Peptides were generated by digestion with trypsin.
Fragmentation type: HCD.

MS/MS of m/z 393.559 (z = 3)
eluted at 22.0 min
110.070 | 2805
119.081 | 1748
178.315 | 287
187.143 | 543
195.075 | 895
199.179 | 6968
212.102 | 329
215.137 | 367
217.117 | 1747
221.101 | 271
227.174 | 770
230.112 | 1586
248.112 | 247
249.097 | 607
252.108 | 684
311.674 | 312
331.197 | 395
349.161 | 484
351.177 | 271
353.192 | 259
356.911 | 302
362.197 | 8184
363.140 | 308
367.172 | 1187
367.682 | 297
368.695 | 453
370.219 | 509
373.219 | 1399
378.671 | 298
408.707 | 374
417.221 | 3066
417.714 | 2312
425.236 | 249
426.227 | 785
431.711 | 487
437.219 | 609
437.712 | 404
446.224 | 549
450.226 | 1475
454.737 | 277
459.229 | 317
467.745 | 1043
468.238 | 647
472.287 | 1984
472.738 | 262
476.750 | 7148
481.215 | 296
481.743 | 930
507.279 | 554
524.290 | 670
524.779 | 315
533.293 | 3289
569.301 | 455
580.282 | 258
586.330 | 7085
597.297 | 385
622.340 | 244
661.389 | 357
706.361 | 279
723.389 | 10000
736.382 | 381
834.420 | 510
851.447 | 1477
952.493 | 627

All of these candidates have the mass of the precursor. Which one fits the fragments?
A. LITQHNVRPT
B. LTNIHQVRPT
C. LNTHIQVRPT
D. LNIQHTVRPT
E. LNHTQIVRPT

Chosen: A (LITQHNVRPT).

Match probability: 99%
Fragment ions:
  110.07 Imm-H
  187.14 int. IT-CO
  199.18 a2
  212.10 int. TQ-H2O
  215.14 int. IT
  217.12 y2
  227.17 b2
  230.11 int. TQ
  252.11 int. HN
  349.16 int. TQH-H2O
  351.18 int. HNV
  353.19 y6-H2O++
  362.20 y6++
  367.17 int. TQH
  370.22 int. NVR
  373.22 y3
  417.22 y7-H2O++
  417.71 y7-NH3++
  426.23 y7++
  467.75 y8-H2O++
  468.24 y8-NH3++
  472.29 y4
  476.75 y8++
  481.22 int. TQHN
  507.28 int. HNVR
  524.29 y9-H2O++
  524.78 y9-NH3++
  533.29 y9++
  569.30 y5-NH3
  586.33 y5
  706.36 y6-NH3
  723.39 y6
  834.42 y7-NH3
  851.45 y7
  952.49 y8